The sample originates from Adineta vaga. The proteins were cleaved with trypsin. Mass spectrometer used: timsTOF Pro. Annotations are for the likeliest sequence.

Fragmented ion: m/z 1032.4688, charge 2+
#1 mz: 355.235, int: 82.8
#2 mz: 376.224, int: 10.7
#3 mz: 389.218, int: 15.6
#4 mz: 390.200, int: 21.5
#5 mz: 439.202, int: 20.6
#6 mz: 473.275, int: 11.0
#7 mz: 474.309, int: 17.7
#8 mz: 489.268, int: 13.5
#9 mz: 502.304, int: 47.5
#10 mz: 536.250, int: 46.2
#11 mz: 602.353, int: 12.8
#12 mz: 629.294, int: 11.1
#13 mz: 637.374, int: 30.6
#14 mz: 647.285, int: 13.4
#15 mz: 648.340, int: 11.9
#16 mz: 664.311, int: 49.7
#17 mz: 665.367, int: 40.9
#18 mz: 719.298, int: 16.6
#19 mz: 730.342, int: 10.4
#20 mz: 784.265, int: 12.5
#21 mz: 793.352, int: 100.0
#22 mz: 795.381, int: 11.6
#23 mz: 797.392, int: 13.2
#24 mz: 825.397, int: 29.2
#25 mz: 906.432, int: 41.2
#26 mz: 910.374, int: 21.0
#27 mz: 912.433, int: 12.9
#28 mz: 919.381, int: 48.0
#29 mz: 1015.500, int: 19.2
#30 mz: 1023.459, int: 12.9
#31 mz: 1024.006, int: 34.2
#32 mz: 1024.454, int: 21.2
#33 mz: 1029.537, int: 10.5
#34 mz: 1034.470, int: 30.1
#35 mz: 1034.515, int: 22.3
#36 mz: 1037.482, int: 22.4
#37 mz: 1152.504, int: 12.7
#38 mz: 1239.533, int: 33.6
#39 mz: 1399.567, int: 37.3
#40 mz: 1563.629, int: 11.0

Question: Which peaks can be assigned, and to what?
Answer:
376.224	y3
536.250	y4
664.311	y5
793.352	y6
906.432	y7
1037.482	y8
1152.504	y9
1239.533	y10
1399.567	y11
919.381	y14²⁺
355.235	b3
502.304	b4
665.367	b5
825.397	b6
912.433	b7
647.285	y5-NH3
910.374	y14-H2O²⁺
648.340	b5-NH3
474.309	a4
637.374	a5
1023.459	precursor-H2O²⁺
389.218	int LQF
439.202	int QFY

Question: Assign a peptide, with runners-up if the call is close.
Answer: LLQFYC[Carbamidomethyl]SDMLEQC[Carbamidomethyl]QTK
Certainty: high

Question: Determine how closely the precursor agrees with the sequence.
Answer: Error in ppm: +3.3 (calculated m/z 1032.4654).

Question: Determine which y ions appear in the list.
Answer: y3, y4, y5, y6, y7, y8, y9, y10, y11 and y14.

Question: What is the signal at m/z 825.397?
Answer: Identity of m/z 825.397: b6 - the first 6 residues (LLQFYC), charge 1+.